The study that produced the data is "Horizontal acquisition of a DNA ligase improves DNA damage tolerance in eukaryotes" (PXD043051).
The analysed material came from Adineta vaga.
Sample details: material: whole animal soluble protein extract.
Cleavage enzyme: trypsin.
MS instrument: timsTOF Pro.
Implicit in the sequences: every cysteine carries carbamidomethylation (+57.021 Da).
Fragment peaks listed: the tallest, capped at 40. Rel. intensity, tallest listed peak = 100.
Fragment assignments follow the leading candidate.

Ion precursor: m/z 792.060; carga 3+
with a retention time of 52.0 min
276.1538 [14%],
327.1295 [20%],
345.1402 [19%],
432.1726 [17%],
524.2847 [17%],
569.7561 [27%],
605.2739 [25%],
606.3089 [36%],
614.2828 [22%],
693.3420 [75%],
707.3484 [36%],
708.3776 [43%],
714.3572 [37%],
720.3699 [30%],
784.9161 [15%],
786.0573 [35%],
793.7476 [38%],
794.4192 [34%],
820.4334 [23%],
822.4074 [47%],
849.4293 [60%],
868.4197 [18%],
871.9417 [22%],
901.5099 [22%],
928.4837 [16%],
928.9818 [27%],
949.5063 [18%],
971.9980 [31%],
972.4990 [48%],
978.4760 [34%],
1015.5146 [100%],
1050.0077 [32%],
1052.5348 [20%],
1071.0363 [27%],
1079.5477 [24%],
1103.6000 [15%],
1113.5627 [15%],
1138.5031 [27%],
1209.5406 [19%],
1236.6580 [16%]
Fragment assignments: 276.15 (y2); 606.31 (y5); 693.34 (y6); 849.43 (y8); 978.48 (y9); 1138.50 (y10); 569.76 (y10^2+); 1209.54 (y11); 605.27 (y11^2+); 822.41 (y15^2+); 871.94 (y16^2+); 928.48 (y17^2+); 972.00 (y18^2+); 1015.51 (y19^2+); 1079.55 (y20^2+); 345.14 (b3); 432.17 (b4); 868.42 (b8); 1052.53 (b10); 1236.66 (b12); 1050.01 (b20^2+); 1071.04 (y20-17^2+); 327.13 (b3-18); 614.28 (b6-18); 786.06 (parent-18^3+); 928.98 (y17^2+ 13C); 972.50 (y18^2+ 13C)
Top candidate: DTQSSLVHIALACEGVSSKDEK - 99%
Explained intensity: 71%
Bond coverage: 15 of 21
Neutral mass: 2373.158 Da
Residues the ladder does not order: D1-T2, I9-A10, G15-V16, S18-D20, E21-K22